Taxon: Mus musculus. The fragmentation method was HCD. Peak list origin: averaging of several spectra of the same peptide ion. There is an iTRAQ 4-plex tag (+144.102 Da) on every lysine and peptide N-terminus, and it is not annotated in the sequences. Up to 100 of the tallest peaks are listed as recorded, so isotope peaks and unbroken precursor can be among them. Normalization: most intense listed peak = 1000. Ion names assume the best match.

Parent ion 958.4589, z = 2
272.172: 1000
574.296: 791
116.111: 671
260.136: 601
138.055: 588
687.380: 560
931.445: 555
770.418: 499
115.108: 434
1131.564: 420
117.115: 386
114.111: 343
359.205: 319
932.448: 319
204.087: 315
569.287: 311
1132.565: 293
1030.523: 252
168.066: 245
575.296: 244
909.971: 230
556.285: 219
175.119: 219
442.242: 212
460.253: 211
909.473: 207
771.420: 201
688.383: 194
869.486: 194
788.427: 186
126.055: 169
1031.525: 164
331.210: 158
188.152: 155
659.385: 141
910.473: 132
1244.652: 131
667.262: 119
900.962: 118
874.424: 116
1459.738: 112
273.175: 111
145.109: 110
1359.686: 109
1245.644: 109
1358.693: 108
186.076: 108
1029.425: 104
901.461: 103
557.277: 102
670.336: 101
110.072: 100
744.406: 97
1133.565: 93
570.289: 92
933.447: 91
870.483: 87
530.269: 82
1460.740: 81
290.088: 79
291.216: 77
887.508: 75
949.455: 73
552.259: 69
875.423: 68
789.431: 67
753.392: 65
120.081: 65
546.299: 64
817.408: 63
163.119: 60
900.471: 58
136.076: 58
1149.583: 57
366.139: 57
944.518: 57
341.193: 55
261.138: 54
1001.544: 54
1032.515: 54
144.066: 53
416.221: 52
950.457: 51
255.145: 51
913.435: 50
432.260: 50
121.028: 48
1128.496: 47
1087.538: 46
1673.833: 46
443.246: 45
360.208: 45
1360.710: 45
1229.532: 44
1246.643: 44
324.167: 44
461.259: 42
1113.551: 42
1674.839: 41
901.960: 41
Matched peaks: 175.119: y_1 +R | 272.172: y_2 +P | 667.262: y_5 +PMS(ph) | 1029.425: y_9 | 1128.496: y_10 +V | 1229.532: y_11 +T | 260.136: b_1 +D | 359.205: b_2 +V | 460.253: b_3 +T | 574.296: b_4 +N | 687.380: b_5 +L | 788.427: b_6 +T | 944.518: b_8 +VG | 1001.544: b_9 +G | 255.145: y_2-17 | 569.287: y_5-98 | 817.408: y_7-98 | 874.424: y_8-98 | 931.445: y_9-98 | 1030.523: y_10-98 | 1244.652: y_12-98 | 1358.693: y_13-98 | 341.193: b_2-18 | 442.242: b_3-18 | 556.285: b_4-18 | 770.418: b_6-18 | 869.486: b_7-18 | 1459.738: b_13-18 | 331.210: a_2 | 432.260: a_3 | 546.299: a_4 | 659.385: a_5 | 909.473: parent-98^2 | 949.455: parent-18^2 | 120.081: F immonium | 145.109: cleaved tag | 114.111: reporter | 115.108: reporter | 116.111: reporter | 117.115: reporter | 261.138: b_1 M+1 | 273.175: y_2 M+1 | 360.208: b_2 M+1 | 443.246: b_3-18 M+1 | 461.259: b_3 M+1 | 570.289: y_5-98 M+1 | 575.296: b_4 M+1 | 688.383: b_5 M+1 | 771.420: b_6-18 M+1 | 789.431: b_6 M+1 | 870.483: b_7-18 M+1 | 875.423: y_8-98 M+1 | 909.971: parent-98^2 M+1 | 910.473: parent-98^2 M+2 | 932.448: y_9-98 M+1 | 933.447: y_9-98 M+2 | 1031.525: y_10-98 M+1 | 1032.515: y_10-98 M+2 | 1245.644: y_12-98 M+1 | 1246.643: y_12-98 M+2 | 1359.686: y_13-98 M+1 | 1360.710: y_13-98 M+2 | 1460.740: b_13-18 M+1
Candidate peptides:
#1 DVTNLTVGGFTPMS(ph)PR (99%)
Elemental formula: C77[13C]3H131N21[15N]O28PS
Matched intensity: 75%
Backbone bonds with an ion: 12 of 15
Source protein: Transcription elongation factor SPT5 (Supt5h, O55201)
Organism: Mus musculus